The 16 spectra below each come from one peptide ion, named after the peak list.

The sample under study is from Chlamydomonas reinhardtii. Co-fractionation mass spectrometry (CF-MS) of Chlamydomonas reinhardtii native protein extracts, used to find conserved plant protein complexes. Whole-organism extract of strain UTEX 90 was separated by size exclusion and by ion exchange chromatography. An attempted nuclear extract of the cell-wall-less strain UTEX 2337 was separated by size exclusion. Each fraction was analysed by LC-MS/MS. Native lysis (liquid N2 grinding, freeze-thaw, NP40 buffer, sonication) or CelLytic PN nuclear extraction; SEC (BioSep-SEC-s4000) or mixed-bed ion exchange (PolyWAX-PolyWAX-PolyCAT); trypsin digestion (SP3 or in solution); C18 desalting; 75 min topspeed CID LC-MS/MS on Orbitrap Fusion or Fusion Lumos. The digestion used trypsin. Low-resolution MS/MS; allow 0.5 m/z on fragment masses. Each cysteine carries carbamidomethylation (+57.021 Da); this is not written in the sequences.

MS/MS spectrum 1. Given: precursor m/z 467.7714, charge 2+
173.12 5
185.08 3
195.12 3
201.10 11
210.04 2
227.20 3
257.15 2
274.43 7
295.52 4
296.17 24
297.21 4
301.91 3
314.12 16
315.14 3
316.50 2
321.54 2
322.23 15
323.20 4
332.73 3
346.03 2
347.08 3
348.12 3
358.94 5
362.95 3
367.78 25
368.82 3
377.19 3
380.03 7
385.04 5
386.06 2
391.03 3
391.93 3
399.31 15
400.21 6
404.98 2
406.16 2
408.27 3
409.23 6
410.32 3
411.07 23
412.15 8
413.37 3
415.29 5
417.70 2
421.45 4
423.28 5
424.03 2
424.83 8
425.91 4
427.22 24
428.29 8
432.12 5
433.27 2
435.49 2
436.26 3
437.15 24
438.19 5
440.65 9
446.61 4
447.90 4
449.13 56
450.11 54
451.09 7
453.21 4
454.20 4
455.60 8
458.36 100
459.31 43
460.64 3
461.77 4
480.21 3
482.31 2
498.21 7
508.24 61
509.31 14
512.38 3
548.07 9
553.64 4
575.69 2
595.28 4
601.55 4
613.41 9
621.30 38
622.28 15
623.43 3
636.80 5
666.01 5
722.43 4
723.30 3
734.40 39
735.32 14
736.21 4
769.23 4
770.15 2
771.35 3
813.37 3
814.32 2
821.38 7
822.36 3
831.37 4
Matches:
1. LSLLADFR 0.99
Explained peaks:
a2	173.12
b2	201.10
b3-H2O	296.17
b3	314.12
y2	322.23
y6++	367.78
a4	399.31
b4-H2O	409.23
y7++	411.07
b4	427.22
b4 13C	428.29
y3	437.15
y3 13C	438.19
precursor-H2O++	458.36
b5	498.21
y4	508.24
y4 13C	509.31
b6-H2O	595.28
b6	613.41
y5	621.30
y5 13C	622.28
y6	734.40
y6 13C	735.32
y7	821.38
y7 13C	822.36

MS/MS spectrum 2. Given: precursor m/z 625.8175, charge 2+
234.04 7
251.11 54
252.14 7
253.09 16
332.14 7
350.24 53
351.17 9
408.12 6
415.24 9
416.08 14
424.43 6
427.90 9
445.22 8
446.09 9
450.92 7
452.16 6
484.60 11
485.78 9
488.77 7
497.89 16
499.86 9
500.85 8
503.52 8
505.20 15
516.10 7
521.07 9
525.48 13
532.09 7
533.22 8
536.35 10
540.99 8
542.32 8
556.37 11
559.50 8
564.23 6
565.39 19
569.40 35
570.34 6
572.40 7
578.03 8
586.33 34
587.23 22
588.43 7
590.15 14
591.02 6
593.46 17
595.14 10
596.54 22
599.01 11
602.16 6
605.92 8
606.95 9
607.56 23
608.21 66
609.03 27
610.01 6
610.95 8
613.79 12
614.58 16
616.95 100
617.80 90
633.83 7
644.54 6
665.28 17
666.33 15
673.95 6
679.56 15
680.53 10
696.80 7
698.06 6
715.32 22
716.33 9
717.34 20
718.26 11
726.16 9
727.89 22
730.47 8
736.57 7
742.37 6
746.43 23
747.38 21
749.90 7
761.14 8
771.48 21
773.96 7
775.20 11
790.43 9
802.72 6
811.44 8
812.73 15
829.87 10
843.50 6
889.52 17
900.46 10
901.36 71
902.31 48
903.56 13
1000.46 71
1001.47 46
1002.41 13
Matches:
1. IHVWEPAEGGR 0.99
Explained peaks:
b2	251.11
b3-H2O	332.14
b3	350.24
b3 13C	351.17
b4	536.35
y10++	569.40
y6	586.33
precursor-H2O++	616.95
b5	665.28
y7	715.32
y7 13C	716.33
y8	901.36
y8 13C	902.31
y9	1000.46
y9 13C	1001.47

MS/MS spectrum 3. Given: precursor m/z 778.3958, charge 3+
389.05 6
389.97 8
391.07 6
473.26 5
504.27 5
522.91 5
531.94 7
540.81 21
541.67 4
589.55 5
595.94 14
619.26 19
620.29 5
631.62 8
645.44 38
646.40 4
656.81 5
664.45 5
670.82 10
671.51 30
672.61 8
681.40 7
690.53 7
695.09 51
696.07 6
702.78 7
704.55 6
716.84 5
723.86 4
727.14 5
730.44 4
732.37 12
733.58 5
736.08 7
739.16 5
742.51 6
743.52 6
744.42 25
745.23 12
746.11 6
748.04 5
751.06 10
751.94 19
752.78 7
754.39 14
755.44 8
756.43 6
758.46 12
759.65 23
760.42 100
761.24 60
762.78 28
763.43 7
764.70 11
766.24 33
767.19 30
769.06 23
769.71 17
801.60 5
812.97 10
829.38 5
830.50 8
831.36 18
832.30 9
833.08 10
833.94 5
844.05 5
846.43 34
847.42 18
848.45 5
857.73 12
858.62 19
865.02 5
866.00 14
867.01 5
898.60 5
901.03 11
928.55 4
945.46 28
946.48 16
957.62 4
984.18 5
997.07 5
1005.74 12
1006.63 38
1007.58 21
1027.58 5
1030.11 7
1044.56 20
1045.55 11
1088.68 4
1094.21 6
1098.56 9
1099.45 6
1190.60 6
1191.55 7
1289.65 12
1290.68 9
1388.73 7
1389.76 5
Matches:
1. GIAGGM[+15.9949]SAGLPDFVVVNLDDLEK 0.99
Explained peaks:
y8++	473.26
y4	504.27
b13++	595.94
y5	619.26
y5 13C	620.29
b14++	645.44
b15++	695.09
y6	732.37
b16++	744.42
y13++	751.94
y7-NH3	829.38
b10	831.36
b10 13C	832.30
y7	846.43
y7 13C	847.42
y8	945.46
y8 13C	946.48
y9	1044.56
y9 13C	1045.55
b13	1190.60
b14	1289.65
b15	1388.73
b15 13C	1389.76

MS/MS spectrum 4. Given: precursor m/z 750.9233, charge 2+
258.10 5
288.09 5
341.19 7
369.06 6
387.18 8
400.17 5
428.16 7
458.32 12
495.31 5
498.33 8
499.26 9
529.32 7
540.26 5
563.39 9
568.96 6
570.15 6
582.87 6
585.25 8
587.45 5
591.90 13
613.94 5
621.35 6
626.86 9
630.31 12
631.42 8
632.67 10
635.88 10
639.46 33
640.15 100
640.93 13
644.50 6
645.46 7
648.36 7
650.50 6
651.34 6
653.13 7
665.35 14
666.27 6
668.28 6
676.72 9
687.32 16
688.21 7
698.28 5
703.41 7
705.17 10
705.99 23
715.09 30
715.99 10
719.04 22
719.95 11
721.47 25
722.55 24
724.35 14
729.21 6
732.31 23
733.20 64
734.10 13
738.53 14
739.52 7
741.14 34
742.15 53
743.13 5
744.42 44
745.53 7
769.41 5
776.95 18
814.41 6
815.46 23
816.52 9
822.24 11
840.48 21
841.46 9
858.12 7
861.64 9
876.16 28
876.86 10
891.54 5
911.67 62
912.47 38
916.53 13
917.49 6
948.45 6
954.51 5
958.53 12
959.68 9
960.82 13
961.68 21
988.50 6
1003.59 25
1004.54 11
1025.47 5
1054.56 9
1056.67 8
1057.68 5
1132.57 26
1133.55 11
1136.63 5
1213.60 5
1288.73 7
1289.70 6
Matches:
1. VLGVESTAGGTAAVLR 0.99
Explained peaks:
y2	288.09
a4	341.19
y3	387.18
y4	458.32
b5	498.33
y5	529.32
b6	585.25
y6	630.31
b7-H2O	668.28
y7	687.32
y7 13C	688.21
precursor-H2O++	742.15
y8	744.42
y8 13C	745.53
b9	814.41
y9	815.46
y9 13C	816.52
y10	916.53
y10 13C	917.49
b11-H2O	954.51
y11	1003.59
y11 13C	1004.54
b12-H2O	1025.47
y12	1132.57
y12 13C	1133.55
y14	1288.73
y14 13C	1289.70

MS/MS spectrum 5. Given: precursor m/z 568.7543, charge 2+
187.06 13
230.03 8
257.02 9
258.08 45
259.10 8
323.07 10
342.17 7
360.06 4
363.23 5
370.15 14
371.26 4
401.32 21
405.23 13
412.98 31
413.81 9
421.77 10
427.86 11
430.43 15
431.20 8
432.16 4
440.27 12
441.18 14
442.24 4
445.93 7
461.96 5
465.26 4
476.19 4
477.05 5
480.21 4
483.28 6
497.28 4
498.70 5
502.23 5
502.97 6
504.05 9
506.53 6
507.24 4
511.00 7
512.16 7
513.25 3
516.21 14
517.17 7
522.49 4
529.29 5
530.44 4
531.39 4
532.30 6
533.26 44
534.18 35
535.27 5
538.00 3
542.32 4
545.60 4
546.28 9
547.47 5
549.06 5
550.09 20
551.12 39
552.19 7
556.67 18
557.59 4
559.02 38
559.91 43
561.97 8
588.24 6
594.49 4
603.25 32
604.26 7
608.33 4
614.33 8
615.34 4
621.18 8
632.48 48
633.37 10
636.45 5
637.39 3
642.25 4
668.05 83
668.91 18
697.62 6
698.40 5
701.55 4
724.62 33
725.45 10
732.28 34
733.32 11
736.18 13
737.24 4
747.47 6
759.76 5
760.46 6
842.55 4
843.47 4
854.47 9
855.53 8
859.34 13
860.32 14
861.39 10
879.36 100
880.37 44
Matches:
1. AWFESDPER 0.99
Explained peaks:
a2	230.03
b2	258.08
y3	401.32
b3	405.23
y7++	440.27
y4 or b4-H2O	516.21
y8++	533.26
precursor-H2O++	559.91
y5	603.25
y5 13C	604.26
b5	621.18
y6	732.28
y6 13C	733.32
b6	736.18
b6 13C	737.24
y7	879.36
y7 13C	880.37

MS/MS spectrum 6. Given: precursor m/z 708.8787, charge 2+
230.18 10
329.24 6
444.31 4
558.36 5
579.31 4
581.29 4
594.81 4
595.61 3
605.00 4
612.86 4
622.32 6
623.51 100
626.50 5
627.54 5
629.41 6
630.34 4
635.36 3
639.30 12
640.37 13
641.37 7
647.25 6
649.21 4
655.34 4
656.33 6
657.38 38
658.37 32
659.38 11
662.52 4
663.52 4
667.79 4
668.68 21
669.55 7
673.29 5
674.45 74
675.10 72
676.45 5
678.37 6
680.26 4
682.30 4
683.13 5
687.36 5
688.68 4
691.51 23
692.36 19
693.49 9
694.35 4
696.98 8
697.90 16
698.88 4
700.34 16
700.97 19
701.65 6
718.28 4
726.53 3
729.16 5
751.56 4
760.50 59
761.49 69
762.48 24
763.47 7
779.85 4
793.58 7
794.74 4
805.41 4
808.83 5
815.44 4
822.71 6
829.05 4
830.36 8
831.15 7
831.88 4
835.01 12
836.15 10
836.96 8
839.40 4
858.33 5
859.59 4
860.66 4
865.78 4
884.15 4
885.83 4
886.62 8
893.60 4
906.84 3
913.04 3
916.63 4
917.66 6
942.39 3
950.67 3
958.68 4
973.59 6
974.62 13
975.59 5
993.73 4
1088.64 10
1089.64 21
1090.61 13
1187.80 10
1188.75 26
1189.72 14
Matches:
1. TQVDGGVPGALAGFK 0.99
Explained peaks:
b2	230.18
b3	329.24
b4	444.31
b6	558.36
b7-H2O	639.30
b7-NH3	640.37
b7-NH3 13C	641.37
b7	657.38
y8	760.50
y9	859.59
y10	916.63
y11	973.59
y12	1088.64
y13	1187.80

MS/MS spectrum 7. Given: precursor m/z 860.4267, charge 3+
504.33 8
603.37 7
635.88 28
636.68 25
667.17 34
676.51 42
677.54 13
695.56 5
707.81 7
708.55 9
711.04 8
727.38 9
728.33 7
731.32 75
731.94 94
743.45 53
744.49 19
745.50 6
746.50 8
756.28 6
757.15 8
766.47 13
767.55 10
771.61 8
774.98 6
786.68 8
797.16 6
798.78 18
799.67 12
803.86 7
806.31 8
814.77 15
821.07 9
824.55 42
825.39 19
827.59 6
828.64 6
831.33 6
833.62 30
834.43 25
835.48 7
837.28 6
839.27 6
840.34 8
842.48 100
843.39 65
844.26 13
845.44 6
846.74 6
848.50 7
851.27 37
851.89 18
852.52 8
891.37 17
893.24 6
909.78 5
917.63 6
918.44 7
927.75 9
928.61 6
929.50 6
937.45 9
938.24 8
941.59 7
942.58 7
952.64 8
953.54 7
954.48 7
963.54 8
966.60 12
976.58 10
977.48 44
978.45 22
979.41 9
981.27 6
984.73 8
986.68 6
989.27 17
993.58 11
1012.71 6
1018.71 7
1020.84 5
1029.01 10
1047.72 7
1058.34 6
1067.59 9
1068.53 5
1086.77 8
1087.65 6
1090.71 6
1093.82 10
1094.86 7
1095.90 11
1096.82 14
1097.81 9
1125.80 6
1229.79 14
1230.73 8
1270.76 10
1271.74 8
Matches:
1. VIKGELSADVLEEEDGEYVDLEK 0.98
Explained peaks:
y4	504.33
y5	603.37
b7	727.38
y6	766.47
b15++	814.77
y15++	891.37
b18++	989.27
b10	1012.71
y9	1067.59
y9 13C	1068.53
b20++	1095.90

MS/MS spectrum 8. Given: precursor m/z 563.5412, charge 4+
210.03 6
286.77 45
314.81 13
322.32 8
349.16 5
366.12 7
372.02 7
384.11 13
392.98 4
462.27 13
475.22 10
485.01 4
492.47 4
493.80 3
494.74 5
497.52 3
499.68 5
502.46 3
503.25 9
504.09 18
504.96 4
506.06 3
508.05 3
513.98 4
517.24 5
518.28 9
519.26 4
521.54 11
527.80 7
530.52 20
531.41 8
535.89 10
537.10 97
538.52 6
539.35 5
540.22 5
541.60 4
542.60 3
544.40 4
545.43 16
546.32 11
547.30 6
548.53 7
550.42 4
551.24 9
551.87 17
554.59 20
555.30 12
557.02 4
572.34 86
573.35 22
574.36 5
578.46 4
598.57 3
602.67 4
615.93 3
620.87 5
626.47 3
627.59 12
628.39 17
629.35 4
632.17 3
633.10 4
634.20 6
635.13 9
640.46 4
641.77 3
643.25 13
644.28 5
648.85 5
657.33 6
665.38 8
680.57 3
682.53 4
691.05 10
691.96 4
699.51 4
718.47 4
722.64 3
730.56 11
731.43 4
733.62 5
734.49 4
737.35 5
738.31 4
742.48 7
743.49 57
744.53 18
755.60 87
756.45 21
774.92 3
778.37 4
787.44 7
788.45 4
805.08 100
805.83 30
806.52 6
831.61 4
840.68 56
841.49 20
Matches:
1. YKEAVKECTSALEVAPNSVR 0.99
Explained peaks:
y5++	286.77
y6++	322.32
y4	475.22
b14+++	537.10
b9++ or y5-NH3	555.30
y5	572.34
y6	643.25
y6 13C	644.28
b12++	691.05
y7	742.48
b13++	755.60
b14++	805.08
b15++	840.68

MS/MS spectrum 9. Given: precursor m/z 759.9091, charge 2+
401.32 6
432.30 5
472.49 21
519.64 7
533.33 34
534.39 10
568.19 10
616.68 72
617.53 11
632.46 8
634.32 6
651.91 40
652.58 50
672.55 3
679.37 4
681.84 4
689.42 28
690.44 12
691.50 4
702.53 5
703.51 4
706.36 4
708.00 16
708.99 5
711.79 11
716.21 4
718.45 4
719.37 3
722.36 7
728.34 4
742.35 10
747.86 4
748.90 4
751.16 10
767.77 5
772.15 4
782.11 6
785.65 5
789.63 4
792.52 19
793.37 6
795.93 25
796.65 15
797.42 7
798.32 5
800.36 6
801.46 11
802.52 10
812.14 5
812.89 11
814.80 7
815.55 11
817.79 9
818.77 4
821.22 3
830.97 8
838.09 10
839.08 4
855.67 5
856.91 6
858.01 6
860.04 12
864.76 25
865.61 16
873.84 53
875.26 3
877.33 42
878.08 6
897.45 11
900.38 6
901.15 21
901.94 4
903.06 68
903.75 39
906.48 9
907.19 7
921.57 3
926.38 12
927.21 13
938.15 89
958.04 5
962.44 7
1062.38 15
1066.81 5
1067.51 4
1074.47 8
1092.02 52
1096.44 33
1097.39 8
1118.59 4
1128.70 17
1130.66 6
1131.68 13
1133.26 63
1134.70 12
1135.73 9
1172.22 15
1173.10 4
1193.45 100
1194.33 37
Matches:
1. TDAPPHVVWDILR 0.90
Explained peaks:
y3	401.32
y10++ or b11++	616.68
y11++	651.91
y5	702.53
b7	718.45
precursor-H2O++	751.16
y6	801.46
b10	1118.59
y9	1134.70
y9 13C	1135.73

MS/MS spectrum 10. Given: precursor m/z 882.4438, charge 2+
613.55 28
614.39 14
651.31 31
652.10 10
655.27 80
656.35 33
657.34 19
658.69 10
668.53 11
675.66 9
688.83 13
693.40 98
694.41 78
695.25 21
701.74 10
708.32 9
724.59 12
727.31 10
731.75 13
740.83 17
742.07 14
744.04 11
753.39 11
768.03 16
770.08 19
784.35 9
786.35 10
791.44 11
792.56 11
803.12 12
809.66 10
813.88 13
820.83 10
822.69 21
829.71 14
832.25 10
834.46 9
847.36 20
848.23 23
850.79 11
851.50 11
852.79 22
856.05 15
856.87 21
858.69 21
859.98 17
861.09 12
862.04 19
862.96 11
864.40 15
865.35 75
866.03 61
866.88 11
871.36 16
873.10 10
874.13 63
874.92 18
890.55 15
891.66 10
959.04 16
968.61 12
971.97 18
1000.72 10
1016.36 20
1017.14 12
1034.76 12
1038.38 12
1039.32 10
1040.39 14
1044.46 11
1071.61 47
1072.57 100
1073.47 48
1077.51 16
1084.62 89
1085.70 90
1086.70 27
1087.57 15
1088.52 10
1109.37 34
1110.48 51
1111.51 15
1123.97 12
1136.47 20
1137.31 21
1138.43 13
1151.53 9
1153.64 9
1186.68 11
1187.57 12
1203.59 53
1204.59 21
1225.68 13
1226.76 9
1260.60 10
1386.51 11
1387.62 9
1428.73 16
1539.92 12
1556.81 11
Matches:
1. HAQLQDPGFDPLAAQR 0.98
Explained peaks:
y6	655.27
y6 13C	656.35
b6	693.40
y7-NH3	753.39
b8	847.36
y10	1071.61
b10	1109.37
y11	1186.68

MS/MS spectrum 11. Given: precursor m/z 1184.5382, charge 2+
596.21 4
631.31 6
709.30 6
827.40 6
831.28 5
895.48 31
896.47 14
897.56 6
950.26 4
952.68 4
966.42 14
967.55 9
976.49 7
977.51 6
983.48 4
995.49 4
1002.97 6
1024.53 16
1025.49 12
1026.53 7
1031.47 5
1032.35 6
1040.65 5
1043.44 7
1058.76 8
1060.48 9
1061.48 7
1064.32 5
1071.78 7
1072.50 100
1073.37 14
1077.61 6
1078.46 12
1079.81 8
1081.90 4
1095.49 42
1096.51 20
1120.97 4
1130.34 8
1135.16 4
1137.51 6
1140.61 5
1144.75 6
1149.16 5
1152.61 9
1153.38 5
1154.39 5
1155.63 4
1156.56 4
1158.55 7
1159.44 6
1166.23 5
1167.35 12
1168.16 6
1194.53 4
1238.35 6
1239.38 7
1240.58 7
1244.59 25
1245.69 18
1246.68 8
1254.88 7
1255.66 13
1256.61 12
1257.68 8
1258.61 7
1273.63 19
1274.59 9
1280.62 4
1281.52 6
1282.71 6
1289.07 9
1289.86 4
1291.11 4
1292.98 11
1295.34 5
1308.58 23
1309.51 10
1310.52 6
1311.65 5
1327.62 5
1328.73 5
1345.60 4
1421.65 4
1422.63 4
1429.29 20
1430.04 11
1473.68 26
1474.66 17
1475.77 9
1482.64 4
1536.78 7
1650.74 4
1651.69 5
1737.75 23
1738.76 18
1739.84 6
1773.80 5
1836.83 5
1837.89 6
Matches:
1. NASMQVSDNLNVAEGENSTM[+15.9949]LK 0.99
Explained peaks:
b6	631.31
y6	709.30
y8	895.48
y8 13C	896.47
y9	1024.53
y9 13C	1025.49
b10-NH3	1043.44
b10	1060.48
b10 13C	1061.48
y10-NH3	1078.46
y10	1095.49
y10 13C	1096.51
y11	1194.53
b12-H2O	1255.66
b12	1273.63
b12 13C	1274.59
y12	1308.58
y12 13C	1309.51
b13-NH3	1327.62
b13-NH3 13C	1328.73
y13	1421.65
y13 13C	1422.63
b14	1473.68
b14 13C	1474.66
y15	1650.74
y15 13C	1651.69
y16	1737.75
y16 13C	1738.76
b17	1773.80
y17	1836.83
y17 13C	1837.89

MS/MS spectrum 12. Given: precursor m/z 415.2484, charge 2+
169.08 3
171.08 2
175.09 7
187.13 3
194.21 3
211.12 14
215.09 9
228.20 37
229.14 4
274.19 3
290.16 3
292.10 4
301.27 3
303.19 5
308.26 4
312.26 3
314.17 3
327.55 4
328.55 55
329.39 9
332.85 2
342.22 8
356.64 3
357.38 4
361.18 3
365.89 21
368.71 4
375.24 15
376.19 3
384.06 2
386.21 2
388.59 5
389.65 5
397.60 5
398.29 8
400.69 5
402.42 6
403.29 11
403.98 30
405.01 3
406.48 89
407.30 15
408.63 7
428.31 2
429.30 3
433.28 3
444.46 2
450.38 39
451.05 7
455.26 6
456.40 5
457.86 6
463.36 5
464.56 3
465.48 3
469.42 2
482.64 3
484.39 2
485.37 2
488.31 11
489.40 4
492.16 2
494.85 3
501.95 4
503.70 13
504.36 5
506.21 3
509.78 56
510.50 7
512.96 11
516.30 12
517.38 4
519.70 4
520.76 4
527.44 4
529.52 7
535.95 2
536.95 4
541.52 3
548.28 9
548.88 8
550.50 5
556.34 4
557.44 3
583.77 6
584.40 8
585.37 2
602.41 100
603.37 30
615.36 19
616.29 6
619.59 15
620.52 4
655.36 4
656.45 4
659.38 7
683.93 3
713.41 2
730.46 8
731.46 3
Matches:
1. VQNLTVR 0.99
Explained peaks:
y1	175.09
b2-NH3	211.12
b2	228.20
y2	274.19
b3	342.22
y6++	365.89
y3	375.24
y3 13C	376.19
precursor-H2O++	406.48
b4	455.26
y4	488.31
y4 13C	489.40
b5	556.34
y5-H2O	584.40
y5	602.41
y5 13C	603.37
b6	655.36
y6	730.46
y6 13C	731.46

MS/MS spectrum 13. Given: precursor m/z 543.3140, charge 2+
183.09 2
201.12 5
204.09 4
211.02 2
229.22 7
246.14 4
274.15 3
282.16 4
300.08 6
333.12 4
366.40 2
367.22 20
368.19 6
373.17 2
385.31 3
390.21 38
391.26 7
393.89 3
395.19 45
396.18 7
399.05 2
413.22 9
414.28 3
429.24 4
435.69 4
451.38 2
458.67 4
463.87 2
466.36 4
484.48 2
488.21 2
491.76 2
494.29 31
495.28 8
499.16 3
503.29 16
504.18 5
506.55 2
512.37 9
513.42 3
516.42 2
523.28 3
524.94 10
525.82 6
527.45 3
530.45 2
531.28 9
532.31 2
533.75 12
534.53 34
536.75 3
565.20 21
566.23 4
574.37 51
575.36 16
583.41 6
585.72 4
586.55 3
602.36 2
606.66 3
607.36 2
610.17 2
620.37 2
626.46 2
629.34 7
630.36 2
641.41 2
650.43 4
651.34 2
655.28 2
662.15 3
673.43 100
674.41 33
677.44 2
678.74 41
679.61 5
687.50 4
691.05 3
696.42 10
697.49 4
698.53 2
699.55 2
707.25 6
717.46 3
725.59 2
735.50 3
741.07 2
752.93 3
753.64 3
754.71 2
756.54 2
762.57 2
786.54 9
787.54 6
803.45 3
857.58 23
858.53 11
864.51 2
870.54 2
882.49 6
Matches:
1. EVAIVALGEGK 0.99
Explained peaks:
a2	201.12
y2	204.09
b2	229.22
b3-H2O	282.16
a4	385.31
y4	390.21
y4 13C	391.26
b4-H2O	395.19
b4-H2O 13C	396.18
b4	413.22
b4 13C	414.28
b5-H2O	494.29
b5-H2O 13C	495.28
y5	503.29
y5 13C	504.18
b5	512.37
b5 13C	513.42
precursor-H2O++	534.53
y6	574.37
y6 13C	575.36
b6	583.41
y7	673.43
y7 13C	674.41
b7	696.42
b7 13C	697.49
b8-H2O	735.50
y8	786.54
y8 13C	787.54
y9	857.58
y9 13C	858.53
b9-H2O	864.51
b9	882.49

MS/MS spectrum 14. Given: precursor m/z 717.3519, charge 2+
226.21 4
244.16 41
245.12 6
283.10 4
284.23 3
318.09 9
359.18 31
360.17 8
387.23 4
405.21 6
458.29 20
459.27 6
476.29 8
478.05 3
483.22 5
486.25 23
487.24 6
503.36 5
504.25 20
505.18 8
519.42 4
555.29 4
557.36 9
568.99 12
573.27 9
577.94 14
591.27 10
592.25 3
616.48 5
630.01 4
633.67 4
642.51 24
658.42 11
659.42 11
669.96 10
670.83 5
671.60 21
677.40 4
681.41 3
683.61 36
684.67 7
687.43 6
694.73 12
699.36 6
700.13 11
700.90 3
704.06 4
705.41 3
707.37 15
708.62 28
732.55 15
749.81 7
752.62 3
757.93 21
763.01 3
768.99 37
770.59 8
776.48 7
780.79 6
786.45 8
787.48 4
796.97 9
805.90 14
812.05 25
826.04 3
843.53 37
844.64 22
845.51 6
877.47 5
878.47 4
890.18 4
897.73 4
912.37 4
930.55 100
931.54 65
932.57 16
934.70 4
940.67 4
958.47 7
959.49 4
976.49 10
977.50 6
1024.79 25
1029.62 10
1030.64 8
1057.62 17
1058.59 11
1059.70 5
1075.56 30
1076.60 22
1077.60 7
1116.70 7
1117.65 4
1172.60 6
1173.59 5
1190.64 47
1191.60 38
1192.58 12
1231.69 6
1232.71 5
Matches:
1. MADSVSGQTVVDPK 0.99
Explained peaks:
y2-H2O	226.21
y2	244.16
b3	318.09
y3	359.18
y3 13C	360.17
b4-H2O	387.23
b4	405.21
y4	458.29
y4 13C	459.27
a5	476.29
b5-H2O	486.25
b5	504.25
b5 13C	505.18
y5	557.36
b6-H2O	573.27
b6	591.27
b6 13C	592.25
y6	658.42
precursor-H2O++	708.62
b8	776.48
y7	786.45
y7 13C	787.48
y8	843.53
y8 13C	844.64
b9	877.47
y9	930.55
y9 13C	931.54
b10-H2O	958.47
b10	976.49
b10 13C	977.50
y10	1029.62
y10 13C	1030.64
b11-H2O	1057.62
b11-H2O 13C	1058.59
b11	1075.56
b11 13C	1076.60
y11	1116.70
y11 13C	1117.65
b12-H2O	1172.60
b12	1190.64
b12 13C	1191.60
y12	1231.69
y12 13C	1232.71

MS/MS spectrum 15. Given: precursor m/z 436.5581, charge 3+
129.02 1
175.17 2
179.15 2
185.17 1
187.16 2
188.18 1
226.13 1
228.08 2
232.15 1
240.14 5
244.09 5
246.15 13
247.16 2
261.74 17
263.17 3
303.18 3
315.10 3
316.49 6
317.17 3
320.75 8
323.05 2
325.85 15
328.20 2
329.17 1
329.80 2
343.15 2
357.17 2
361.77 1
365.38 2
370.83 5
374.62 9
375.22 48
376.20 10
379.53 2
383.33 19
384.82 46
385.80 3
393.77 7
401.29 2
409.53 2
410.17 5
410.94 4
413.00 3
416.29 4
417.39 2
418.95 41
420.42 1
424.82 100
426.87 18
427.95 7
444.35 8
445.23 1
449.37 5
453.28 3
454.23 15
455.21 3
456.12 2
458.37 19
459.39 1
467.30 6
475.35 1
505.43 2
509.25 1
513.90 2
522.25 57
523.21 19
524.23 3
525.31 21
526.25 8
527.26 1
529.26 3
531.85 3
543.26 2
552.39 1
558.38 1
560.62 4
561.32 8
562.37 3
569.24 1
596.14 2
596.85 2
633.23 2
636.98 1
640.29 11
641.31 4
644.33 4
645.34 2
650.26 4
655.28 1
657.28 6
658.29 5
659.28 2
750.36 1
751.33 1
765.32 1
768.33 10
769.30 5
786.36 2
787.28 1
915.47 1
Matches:
1. EKTIADQFEAR 0.99
Explained peaks:
y1	175.17
b2-H2O	240.14
y2	246.15
y4++	261.74
b6-H2O++	320.75
y5++	325.85
b6++	329.80
y3-H2O	357.17
y6-NH3++ or y6-H2O++	374.62
y3	375.22
y3 13C	376.20
y6++	383.33
b7-H2O++	384.82
y7++	418.95
a4	444.35
b4-H2O	454.23
b8-H2O++	458.37
y4	522.25
y4 13C	523.21
b5-H2O	525.31
b5-H2O 13C	526.25
b9++	531.85
b6-H2O	640.29
y5	650.26
b7-H2O	768.33
b7-H2O 13C	769.30

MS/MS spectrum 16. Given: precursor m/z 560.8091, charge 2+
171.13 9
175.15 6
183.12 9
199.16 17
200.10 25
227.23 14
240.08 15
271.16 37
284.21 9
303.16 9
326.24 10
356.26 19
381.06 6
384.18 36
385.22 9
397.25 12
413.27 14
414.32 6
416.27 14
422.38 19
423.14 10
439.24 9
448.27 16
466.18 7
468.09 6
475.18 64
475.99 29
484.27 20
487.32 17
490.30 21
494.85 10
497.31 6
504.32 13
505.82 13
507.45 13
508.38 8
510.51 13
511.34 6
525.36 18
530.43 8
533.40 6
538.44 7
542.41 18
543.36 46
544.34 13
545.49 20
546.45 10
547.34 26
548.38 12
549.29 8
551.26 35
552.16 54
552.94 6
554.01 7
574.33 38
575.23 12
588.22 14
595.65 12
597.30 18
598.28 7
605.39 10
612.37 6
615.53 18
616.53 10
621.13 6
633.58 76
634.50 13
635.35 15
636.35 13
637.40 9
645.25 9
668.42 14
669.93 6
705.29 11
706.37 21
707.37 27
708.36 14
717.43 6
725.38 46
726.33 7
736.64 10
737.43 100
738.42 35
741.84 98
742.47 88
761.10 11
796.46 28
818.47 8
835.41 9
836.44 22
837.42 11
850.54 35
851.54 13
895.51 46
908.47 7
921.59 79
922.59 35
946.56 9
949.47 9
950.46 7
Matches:
1. AQAIYSALQR 0.99
Explained peaks:
y1	175.15
b2-NH3	183.12
b2	200.10
b3	271.16
y2	303.16
a4	356.26
b4	384.18
b4 13C	385.22
y3	416.27
y4	487.32
y9++	525.36
b5-NH3	530.43
b5	547.34
b5 13C	548.38
precursor-H2O++	552.16
y5	574.33
y5 13C	575.23
b7	705.29
y6	737.43
y6 13C	738.42
b8	818.47
y7	850.54
y7 13C	851.54
y8	921.59
y8 13C	922.59
b9	946.56